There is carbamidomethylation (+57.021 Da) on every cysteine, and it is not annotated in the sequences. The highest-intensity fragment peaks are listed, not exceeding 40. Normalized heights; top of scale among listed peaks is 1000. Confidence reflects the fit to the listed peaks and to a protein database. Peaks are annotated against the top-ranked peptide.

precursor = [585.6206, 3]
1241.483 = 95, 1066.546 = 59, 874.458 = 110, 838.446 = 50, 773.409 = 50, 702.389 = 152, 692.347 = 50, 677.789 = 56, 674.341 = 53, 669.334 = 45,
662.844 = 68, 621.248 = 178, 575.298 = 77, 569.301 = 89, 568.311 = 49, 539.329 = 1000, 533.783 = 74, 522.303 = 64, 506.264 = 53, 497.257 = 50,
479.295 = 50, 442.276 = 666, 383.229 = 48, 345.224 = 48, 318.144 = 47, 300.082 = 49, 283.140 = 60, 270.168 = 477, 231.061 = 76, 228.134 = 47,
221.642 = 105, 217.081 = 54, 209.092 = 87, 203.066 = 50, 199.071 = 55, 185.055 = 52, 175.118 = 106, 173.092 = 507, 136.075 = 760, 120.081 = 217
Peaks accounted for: y1 +R = 175.118, y6 = 674.341, y7 +V = 773.409, y8 +T = 874.458, y9++ +H = 506.264, y12++ +IEA = 662.844, b2 +DD = 231.061, y9-H2O++ = 497.257, b3-H2O = 300.082, a2 = 203.066
Proposed peptide: DDSLIEAHTVDEALAR - high
Modifications: none
Elemental formula: C73H119N21O29
Monoisotopic mass: 1753.8483 Da
Explained intensity: 11%
Bond coverage: 7 of 15
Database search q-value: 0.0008
Precursor neutral mass: 1753.840 Da

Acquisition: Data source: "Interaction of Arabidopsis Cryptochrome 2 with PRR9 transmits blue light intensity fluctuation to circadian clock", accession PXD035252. Taxon: Arabidopsis thaliana. The study asks how blue light intensity reaches the Arabidopsis circadian clock, showing that CRY2 binds the clock protein PRR9 and limits its phosphorylation. Immunoprecipitation-mass spectrometry of PRR9-GFP from blue-light-exposed transgenic seedlings, in biological replicates, was used to map in vivo PRR9 phosphorylation sites. Sample details: genotype: PRR9:PRR9-GFP transgenic; material: seedlings; treatment: blue light 40 µmol m-2 s-1; time: 5 h blue light from ZT0 (ZT5); medium: MS medium with 3% sucrose; extract: GFP-Trap immunoprecipitation of PRR9-GFP, on-bead trypsin digest. Cleaved with trypsin. Setup: Orbitrap Fusion Lumos, HCD.